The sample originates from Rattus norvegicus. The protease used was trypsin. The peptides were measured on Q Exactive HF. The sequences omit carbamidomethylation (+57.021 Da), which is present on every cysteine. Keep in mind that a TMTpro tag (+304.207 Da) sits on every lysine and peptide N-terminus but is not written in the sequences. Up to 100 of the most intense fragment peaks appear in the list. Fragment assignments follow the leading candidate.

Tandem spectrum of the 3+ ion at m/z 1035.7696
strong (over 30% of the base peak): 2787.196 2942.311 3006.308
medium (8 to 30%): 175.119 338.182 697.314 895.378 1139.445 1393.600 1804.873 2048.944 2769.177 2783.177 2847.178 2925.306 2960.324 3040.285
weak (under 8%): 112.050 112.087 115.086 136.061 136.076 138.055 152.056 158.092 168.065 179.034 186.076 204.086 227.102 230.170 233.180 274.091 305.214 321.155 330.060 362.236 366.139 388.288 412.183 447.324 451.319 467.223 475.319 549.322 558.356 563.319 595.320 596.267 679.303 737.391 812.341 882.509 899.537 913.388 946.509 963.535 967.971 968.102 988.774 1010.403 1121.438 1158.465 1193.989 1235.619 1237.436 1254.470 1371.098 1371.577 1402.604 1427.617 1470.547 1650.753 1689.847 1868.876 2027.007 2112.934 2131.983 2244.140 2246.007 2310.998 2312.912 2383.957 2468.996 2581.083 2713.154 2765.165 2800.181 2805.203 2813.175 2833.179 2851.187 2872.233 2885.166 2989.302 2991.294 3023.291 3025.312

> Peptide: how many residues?
It has 24 residues.

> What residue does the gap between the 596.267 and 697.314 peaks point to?
Here the gap is 101.047, a match for threonine (T) with its residue mass of 101.048.

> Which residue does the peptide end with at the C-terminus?
R, arginine.

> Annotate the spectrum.
y_5	697.31
y_2	338.18
b_15-64	1804.87
y_1	175.12
y_7-98	895.38
y_9-98	1139.45
b_17-64	2048.94
y_6	812.34
b_15	1868.88
y_3	467.22
y_8-98	1010.40
b_7-64	899.54
b_14-64	1689.85
b_1	362.24
tag ion	305.21
b_19-98	2311.00
b_7	963.54
b_17	2112.93
b_2	475.32
y_4	596.27
a_2	447.32
y_5-18	679.30
b_7-17	946.51
b_9^2	595.32
y_10-98	1254.47
y_2-17	321.16
b_3-64	558.36
Imm-Y	136.08
y_1-17	158.09
Imm-R-17	112.09
y_12-98	1470.55
int. PEGQ	412.18

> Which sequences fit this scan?
GLM[Oxidation]AGGRPEGQYSEDEDT[Phospho]DTEEYR
Conf.: 0.99

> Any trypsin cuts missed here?
No site was missed.

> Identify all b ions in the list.
b1, b2, b7, b9, b15 and b17.

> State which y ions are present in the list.
y1, y2, y3, y4, y5 and y6.